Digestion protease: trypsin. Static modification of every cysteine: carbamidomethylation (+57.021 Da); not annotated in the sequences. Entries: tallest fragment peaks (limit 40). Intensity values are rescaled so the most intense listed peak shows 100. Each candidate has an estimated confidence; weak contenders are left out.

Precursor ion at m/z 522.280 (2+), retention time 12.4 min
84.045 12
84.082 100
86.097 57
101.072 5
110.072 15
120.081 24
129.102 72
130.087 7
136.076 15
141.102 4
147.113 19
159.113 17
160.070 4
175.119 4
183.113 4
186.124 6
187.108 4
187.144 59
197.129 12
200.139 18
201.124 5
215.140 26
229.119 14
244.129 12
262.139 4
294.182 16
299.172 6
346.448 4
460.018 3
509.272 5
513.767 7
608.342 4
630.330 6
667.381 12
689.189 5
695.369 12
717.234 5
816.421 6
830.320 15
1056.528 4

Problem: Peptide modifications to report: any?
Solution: No modifications to list.

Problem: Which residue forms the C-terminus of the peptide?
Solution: Lysine, written K.

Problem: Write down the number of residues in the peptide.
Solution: 9 residues long.

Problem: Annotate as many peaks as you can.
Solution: 84.045 (imm(Q-NH3)), 84.082 (imm(K-NH3)), 101.072 (imm(Q)), 120.081 (imm(F)), 129.102 (y1-H2O), 130.087 (y1-NH3), 136.076 (imm(Y)), 147.113 (y1), 186.124 (b2), 294.182 (y2), 509.272 (y4), 513.767 (p-NH3^2), 608.342 (y5), 695.369 (y6)

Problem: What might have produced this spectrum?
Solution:
#1 KGYSVSQFK	secure